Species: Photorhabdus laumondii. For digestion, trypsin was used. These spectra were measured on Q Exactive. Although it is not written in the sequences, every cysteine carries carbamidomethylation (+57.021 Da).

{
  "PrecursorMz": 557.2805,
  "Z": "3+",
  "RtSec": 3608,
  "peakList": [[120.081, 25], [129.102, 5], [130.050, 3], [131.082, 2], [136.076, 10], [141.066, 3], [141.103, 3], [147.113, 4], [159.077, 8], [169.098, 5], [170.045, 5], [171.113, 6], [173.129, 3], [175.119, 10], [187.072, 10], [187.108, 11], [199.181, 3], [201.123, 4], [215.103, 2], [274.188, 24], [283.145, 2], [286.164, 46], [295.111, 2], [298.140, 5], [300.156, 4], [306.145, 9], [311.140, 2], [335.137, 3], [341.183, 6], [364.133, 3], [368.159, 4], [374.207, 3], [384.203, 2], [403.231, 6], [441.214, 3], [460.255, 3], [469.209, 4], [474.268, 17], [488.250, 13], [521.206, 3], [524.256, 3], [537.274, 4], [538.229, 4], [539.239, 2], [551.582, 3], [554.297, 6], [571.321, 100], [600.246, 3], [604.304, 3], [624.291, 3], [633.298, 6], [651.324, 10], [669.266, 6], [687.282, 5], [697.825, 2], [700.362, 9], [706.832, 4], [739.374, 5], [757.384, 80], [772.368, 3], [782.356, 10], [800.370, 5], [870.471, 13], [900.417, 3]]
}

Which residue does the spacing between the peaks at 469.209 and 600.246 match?
A gap of 131.037 fits methionine (M), residue mass 131.040.

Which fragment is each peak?
571.321 = y5 | 757.384 = y7 | 286.164 = y5++ | 120.081 = immonium F | 274.188 = y2 | 474.268 = y4 | 870.471 = y8 | 187.072 = GE internal | 136.076 = immonium Y | 175.119 = y1 | 782.356 = b7-H2O | 306.145 = b3 | 700.362 = y6 | 159.077 = b2 | 669.266 = b6-H2O | 554.297 = y5-NH3 | 403.231 = y3 | 171.113 = IG internal | 800.370 = b7 | 169.098 = PA internal | 687.282 = b6 | 739.374 = y7-H2O | 298.140 = EPA internal | 300.156 = IGE internal | 469.209 = b4 | 368.159 = GFY internal | 201.123 = SL internal | 141.103 = PA-CO internal | 600.246 = b5 | 441.214 = a4 | 173.129 = SL-CO internal | 141.066 = b2-H2O | 772.368 = a7 | 131.082 = a2 | 311.140 = FY internal | 283.145 = FY-CO internal | 295.111 = YM internal

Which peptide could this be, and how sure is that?
TGFYMSLIGEPAEVR - 0.99

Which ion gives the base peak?
The peak at m/z 571.321 belongs to y5, i.e. the last 5 residues (PAEVR), charge 1+.

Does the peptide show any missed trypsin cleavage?
No missed cleavages.

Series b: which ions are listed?
b2, b3, b4, b5, b6 and b7.

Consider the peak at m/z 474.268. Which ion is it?
m/z: 474.268 | Ion: y4 | Description: the last 4 residues (AEVR), charge 1+